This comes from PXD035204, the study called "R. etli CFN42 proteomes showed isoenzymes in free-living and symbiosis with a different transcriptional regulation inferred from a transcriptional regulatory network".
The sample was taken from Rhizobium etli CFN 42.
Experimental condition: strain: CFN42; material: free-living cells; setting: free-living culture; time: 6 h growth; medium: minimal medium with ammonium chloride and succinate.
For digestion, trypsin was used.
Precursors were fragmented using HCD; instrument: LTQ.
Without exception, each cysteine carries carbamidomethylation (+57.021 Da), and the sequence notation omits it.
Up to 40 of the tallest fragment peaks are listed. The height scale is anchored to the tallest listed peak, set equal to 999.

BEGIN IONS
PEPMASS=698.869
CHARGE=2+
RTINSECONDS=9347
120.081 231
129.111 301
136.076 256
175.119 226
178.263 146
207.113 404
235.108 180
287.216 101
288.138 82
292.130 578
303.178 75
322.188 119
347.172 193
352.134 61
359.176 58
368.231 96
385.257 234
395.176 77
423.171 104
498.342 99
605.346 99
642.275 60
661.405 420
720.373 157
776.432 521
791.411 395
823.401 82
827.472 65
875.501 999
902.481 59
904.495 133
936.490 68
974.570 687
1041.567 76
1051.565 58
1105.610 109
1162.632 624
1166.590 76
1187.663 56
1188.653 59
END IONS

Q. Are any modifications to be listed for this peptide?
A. No, none to report.

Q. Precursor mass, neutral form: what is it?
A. 1395.723 Da, which is the difference m/z − 1.00728 multiplied by 2.

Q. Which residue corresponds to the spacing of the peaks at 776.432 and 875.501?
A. Here the gap is 99.069, a match for valine (V) with its residue mass of 99.068.

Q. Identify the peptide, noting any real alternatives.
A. AYGMVVDYLPIR
Est. probability: 0.99

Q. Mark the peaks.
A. 136.076 Y immonium, 175.119 y1+, 207.113 a2+, 235.108 b2+, 288.138 internal GMV, 292.130 b3+, 352.134 internal YGM, 368.231 y3-NH3+, 385.257 y3+, 395.176 a4+, 423.171 b4+, 498.342 y4+, 661.405 y5+, 776.432 y6+, 875.501 y7+, 974.570 y8+, 1105.610 y9+, 1162.632 y10+